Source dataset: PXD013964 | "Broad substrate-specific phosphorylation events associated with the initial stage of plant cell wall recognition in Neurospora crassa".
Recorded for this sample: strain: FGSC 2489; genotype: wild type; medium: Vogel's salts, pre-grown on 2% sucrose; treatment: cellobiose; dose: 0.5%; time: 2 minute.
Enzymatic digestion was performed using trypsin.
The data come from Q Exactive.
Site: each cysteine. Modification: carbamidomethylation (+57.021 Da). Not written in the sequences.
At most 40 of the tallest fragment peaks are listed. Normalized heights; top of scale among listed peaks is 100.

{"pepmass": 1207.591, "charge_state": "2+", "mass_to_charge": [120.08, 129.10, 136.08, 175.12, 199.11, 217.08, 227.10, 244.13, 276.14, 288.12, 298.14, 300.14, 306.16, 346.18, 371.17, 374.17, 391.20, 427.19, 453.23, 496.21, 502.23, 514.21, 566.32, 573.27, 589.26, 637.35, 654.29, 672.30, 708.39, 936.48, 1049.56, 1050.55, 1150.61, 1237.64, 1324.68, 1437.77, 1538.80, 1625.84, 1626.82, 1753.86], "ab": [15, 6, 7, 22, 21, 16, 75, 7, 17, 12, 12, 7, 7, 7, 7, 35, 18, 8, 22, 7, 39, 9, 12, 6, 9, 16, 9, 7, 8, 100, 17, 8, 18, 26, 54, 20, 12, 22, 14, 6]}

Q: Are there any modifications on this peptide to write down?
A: Negative.

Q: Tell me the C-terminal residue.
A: That is arginine (R).

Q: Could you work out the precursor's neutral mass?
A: Neutral mass = 2 × (m/z − 1.00728) = 2413.167 Da.

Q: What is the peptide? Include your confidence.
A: TDAPEFQSTLSSTLPMAAIFMR (99%)

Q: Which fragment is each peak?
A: 936.48 -> y8; 227.10 -> internal PE; 1324.68 -> y12; 502.23 -> internal PEFQ; 374.17 -> internal PEF; 1237.64 -> y11; 175.12 -> y1; 1625.84 -> y15; 453.23 -> y3; 199.11 -> internal PE-CO; 1437.77 -> y13; 1150.61 -> y10; 1049.56 -> y9; 276.14 -> internal FQ; 637.35 -> y5; 217.08 -> b2; 120.08 -> immonium F; 566.32 -> y4; 288.12 -> b3; 1538.80 -> y14; 298.14 -> internal APE; 514.21 -> b5; 589.26 -> internal PEFQS; 708.39 -> y6; 306.16 -> y2; 371.17 -> internal PMAA; 496.21 -> b5-H2O; 300.14 -> internal PMA

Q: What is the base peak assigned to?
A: m/z 936.48 is assigned as y8, that is, the last 8 residues (PMAAIFMR), charge 1+.